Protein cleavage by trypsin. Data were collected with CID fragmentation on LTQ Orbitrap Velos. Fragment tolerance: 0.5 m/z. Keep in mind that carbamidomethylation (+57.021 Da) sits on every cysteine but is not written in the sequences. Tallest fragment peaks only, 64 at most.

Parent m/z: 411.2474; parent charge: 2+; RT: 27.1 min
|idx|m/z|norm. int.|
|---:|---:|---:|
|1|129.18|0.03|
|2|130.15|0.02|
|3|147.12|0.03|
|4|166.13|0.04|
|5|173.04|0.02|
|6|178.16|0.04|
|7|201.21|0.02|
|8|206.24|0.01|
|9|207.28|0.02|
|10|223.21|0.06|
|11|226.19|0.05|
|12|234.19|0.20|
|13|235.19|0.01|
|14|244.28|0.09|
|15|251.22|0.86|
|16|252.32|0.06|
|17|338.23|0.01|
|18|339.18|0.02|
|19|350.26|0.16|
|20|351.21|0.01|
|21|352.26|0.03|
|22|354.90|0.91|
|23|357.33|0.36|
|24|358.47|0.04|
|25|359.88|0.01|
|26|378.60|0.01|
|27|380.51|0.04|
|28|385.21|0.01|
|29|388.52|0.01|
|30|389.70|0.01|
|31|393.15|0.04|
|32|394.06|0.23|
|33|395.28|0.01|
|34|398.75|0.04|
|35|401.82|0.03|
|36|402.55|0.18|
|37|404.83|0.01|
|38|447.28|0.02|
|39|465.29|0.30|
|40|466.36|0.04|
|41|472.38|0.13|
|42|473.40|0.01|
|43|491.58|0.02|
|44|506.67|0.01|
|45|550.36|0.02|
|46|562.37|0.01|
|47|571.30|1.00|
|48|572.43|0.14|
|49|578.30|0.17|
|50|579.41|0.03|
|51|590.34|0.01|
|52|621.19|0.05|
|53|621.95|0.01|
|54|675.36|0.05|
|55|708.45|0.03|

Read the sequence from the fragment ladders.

Precursor record: m/z 411.2474 | charge 2+ | neutral mass 820.480 Da.

y ions in order from the C-terminus, measured from water plus a proton (19.018):
y1 147.12: +128.10 = K/Q
y2 244.28: +97.16 = P
y3 357.33: +113.05 = L/I
y4 472.38: +115.05 = D
y5 571.30: +98.92 = V
y6 708.45: +137.15 = H
Last y ion to MH+: 113.04 = L/I

b series, reading in from the N-terminus, initial value a proton (1.007):
b2 251.22: +250.21 = a gap consistent with H + L/I, or S + Y
b3 350.26: +99.04 = V
b4 465.29: +115.03 = D
b5 578.30: +113.01 = L/I
b6 675.36: +97.06 = P
Spacing between the final b ion and MH+ minus water: 128.12 = K/Q

The spectrum matches LHVDLPK, whose calculated mass is 820.481 Da. The ladders do not distinguish L from I or K from Q.

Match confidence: secure
Annotated peaks: [(571.30, "y5"), (354.90, "y6^2+"), (251.22, "b2"), (357.33, "y3"), (465.29, "b4"), (234.19, "b2-NH3"), (402.55, "p-H2O^2+"), (578.30, "b5"), (350.26, "b3"), (572.43, "y5 isotope"), (472.38, "y4"), (244.28, "y2"), (223.21, "a2"), (675.36, "b6"), (226.19, "y2-H2O"), (466.36, "b4 isotope"), (358.47, "y3 isotope"), (147.12, "y1"), (708.45, "y6"), (579.41, "b5 isotope"), (129.18, "y1-H2O"), (550.36, "a5"), (351.21, "b3 isotope"), (473.40, "y4 isotope")]